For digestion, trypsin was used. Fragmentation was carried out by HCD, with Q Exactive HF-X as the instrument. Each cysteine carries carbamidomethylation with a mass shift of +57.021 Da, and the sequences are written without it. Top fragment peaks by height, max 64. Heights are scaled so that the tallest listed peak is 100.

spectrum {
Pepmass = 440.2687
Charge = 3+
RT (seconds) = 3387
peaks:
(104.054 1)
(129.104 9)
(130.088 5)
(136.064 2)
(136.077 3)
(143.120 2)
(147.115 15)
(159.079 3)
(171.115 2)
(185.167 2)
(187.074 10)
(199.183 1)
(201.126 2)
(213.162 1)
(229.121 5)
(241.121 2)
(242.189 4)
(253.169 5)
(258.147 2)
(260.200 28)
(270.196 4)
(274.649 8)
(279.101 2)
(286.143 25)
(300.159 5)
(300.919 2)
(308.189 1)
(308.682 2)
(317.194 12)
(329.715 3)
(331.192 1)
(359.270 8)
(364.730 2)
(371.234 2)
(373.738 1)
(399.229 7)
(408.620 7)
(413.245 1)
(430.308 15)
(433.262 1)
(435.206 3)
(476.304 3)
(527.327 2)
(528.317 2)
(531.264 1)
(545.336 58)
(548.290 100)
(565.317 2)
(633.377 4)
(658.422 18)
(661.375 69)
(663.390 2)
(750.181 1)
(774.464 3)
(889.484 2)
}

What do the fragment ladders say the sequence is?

The uncharged mass of the precursor at m/z 440.2687 (3+) is 1317.784 Da.

With water plus a proton (19.018) as the starting point, the y ladder from the C-terminus reads:
y1 147.115: +128.097 = K
y2 260.200: +113.085 = L/I
y3 359.270: +99.070 = V
y4 430.308: +71.038 = A
y5 545.336: +115.028 = D
y6 658.422: +113.086 = L/I
What remains between the final y ion and the whole peptide (MH+)? 660.37 = residues not identified by this step

b series read N-terminus first; origin at a proton (1.007):
b2 270.196: +269.189 = a gap, perhaps L/I + R
b3 433.262: +163.066 = Y
b4 548.290: +115.028 = D
b5 661.375: +113.085 = L/I
b6 774.464: +113.089 = L/I
b7 889.484: +115.020 = D

Reading, N- to C-terminus: <gap 269.189>YDLLDAVLK (unresolved stretches are given as masses). Each L may be isoleucine.

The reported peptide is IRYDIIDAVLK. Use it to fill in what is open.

269.189: IR, 269.185 by calculation
The whole peptide comes to 1317.766 Da, against 1317.784 measured.

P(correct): 99%
What each peak is: 129.10 (y1-H2O); 130.09 (y1-NH3); 136.08 (imm(Y)); 143.12 (int(AV-CO)); 147.12 (y1); 159.08 (int(DA-CO)); 171.12 (int(AV)); 185.17 (int(VL-CO)); 187.07 (int(DA)); 201.13 (int(DI-CO)); 213.16 (int(VL)); 229.12 (int(DI)); 242.19 (y2-H2O); 253.17 (b2-NH3); 260.20 (y2); 270.20 (b2); 274.65 (b4^2); 279.10 (int(YD)); 286.14 (int(DAV)); 300.16 (int(IDA)); 329.72 (y6^2); 331.19 (b5^2); 359.27 (y3); 399.23 (int(IDAV)); 413.25 (int(IIDA)); 430.31 (y4); 433.26 (b3); 435.21 (int(RYD)); 527.33 (y5-H2O); 531.26 (b4-NH3); 545.34 (y5); 548.29 (b4); 633.38 (a5); 658.42 (y6); 661.38 (b5); 774.46 (b6); 889.48 (b7)